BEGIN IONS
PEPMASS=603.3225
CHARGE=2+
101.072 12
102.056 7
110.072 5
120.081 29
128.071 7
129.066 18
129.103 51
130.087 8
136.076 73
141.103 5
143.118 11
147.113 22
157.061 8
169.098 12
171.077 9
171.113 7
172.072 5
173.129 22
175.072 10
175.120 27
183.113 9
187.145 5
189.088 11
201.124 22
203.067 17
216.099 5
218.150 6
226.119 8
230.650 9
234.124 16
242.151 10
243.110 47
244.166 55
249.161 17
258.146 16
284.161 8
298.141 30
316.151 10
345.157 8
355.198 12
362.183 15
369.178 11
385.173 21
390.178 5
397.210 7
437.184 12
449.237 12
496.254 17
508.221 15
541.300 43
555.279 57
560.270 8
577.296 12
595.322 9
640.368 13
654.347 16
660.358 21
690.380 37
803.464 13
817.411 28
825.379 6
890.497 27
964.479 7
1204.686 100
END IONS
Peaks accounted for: 129.103 = y1-H2O; 690.380 = y6; 298.141 = b3-H2O; 890.497 = y8; 147.113 = y1; 385.173 = b4-H2O; 203.067 = b2; 258.146 = y2-NH3; 803.464 = y7; 577.296 = y5; 101.072 = imm. Q; 449.237 = y4; 316.151 = b3; 175.072 = a2; 130.087 = y1-NH3; 560.270 = y5-NH3
Leading candidate: SDLSILQSSQK (confidence 0.99)
Formula: C50H88N14O20
Organism: Mus musculus
Precursor neutral mass: 1204.630 Da
Order not fixed by the main ion series: S1-D2, S8-Q10

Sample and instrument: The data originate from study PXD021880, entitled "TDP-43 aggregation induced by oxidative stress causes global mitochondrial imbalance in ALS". Derived from Mus musculus. The digesting enzyme was trypsin. Recorded on Q Exactive HF. Multiply charged fragments may be listed at their singly charged m/z, since the data were charge-deconvoluted.